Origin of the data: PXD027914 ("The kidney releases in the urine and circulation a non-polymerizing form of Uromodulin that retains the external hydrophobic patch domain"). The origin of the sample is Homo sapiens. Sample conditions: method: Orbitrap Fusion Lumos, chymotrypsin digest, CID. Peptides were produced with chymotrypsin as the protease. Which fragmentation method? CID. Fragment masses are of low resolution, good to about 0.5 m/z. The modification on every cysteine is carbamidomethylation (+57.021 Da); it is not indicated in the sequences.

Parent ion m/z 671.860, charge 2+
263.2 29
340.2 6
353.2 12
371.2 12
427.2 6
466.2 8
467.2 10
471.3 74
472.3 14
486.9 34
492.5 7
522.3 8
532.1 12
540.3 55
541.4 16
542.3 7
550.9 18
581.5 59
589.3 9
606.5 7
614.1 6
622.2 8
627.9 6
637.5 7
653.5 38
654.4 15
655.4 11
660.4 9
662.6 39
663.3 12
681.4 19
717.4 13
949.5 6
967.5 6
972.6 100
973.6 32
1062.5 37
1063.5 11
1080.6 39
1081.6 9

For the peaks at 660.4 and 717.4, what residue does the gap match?
The spacing of 57.0 matches glycine (G), whose residue mass is 57.0.

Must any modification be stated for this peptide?
No, none.

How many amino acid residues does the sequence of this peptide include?
It contains 13 residues.

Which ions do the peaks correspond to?
263.2 y2+ +PF | 660.4 y6+ | 717.4 y7+ +G | 972.6 y10+ +PGT | 486.9 y10++ | 550.9 y11++ +Q | 371.2 b3+ +ELQ | 967.5 b10+ | 1080.6 b11+ +I | 589.3 b12++ +P | 353.2 b3-H2O+ | 949.5 b10-H2O+ | 1062.5 b11-H2O+ | 662.6 precursor-H2O++ | 973.6 y10+ isotope | 1063.5 b11-H2O+ isotope | 1081.6 b11+ isotope

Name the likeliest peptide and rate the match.
ELQPGTGGARIPF
ID confidence: 0.99
Close rivals: none

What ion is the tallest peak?
m/z 972.6 = y10+; the last 10 residues (PGTGGARIPF), charge 1+.